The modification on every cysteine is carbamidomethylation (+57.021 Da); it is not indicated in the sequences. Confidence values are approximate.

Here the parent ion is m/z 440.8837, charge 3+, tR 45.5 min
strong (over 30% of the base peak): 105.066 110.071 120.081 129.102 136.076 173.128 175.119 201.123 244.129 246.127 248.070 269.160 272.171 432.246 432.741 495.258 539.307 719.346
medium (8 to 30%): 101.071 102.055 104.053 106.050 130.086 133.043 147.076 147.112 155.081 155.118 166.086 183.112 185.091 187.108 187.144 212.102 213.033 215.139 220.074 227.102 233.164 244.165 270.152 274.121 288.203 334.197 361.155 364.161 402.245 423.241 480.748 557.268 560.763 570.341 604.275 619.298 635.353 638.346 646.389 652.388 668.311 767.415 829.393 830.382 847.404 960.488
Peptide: LSCLQSHPEHI
Probability correct: 99%
Other possibilities: none
PTMs: only the fixed ones
Molecular formula: C56H89N17O18S
Theoretical neutral mass: 1319.6292 Da
Intensity explained: 34%
Protein match: Glycerol-3-phosphate dehydrogenase 1-like protein (Gpd1l, Q3ULJ0)
Position in protein: 341-351
Organism: Mus musculus
Interpreted peaks: Imm-Q at 101.071, Imm-E at 102.055, Imm-H at 110.071, Imm-C(cam) at 133.043, a2 at 173.128, b2-H2O at 183.112, b2 at 201.123, y2 at 269.160, b3 at 361.155, internal HPE at 364.161, y8 2+ at 480.748, y4 at 495.258, y9 2+ at 560.763, y10 2+ at 604.275, y6 at 719.346, y7-H2O at 829.393, y7-NH3 at 830.382, y7 at 847.404, y8 at 960.488

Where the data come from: Species of origin: Mus musculus. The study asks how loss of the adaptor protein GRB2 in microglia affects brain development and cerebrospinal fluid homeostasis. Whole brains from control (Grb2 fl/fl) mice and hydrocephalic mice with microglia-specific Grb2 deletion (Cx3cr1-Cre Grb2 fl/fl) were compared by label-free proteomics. Conditions of this sample: material: whole brain; genotype: wild type (Grb2 fl/fl control). Protease used: trypsin. Mass spectrometer: Q Exactive Plus. Fragmentation method: HCD.